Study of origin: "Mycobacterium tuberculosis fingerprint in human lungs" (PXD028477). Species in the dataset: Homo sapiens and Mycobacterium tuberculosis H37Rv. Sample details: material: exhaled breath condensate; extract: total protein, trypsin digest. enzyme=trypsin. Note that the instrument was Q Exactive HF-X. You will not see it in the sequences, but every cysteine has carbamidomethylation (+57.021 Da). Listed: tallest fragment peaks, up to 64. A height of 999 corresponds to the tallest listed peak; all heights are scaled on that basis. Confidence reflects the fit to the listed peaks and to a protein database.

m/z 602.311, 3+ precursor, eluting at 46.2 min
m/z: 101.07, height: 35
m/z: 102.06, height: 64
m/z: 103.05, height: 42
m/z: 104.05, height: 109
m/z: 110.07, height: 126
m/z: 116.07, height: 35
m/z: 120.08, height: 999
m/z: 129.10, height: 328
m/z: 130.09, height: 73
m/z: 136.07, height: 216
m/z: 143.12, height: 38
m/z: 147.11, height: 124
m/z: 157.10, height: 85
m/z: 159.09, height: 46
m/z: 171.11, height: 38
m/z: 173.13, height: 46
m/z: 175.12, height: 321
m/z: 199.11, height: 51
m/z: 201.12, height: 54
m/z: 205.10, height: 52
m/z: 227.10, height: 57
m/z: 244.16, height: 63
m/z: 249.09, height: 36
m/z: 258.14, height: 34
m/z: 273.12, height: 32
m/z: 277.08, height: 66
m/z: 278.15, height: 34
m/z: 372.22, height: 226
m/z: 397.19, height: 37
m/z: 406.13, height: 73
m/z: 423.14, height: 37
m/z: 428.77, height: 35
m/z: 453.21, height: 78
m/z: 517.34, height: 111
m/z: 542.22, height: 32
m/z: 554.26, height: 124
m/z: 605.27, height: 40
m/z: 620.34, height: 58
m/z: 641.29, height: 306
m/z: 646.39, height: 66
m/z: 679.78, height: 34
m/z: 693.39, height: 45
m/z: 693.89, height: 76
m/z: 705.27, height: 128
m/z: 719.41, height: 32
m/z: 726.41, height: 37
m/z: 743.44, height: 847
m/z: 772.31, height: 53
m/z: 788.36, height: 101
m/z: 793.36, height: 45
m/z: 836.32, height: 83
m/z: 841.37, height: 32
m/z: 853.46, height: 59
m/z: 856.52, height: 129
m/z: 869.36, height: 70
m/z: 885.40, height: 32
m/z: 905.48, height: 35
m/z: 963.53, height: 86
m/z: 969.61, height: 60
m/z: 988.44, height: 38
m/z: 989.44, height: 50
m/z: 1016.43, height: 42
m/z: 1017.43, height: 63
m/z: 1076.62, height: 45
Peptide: M[Oxidation]EEVEAMLLPETLKR, 0.99
Modifications: oxidation on M1
Calculated mass: 1803.9111 Da
Intensity explained: 37%
Cleavages seen: 9 of 14
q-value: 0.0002
Source protein: Alpha-1-antichymotrypsin (SERPINA3, P01011)
Species: Homo sapiens
Neutral mass: 1803.911 Da
Residues whose order the peaks leave open: M1-E2, V4-A6, T12-K14
Fragment annotation:
743.44,y6
175.12,y1
372.22,y6^2+
856.52,y7
705.27,b6
517.34,y4
104.05,Imm-M
836.32,b7
406.13,b3
646.39,y5
277.08,b2
102.06,Imm-E
969.61,y8
772.31,b7-CH4SO
726.41,y6-NH3
249.09,a2
428.77,y7^2+
885.40,b8-CH4SO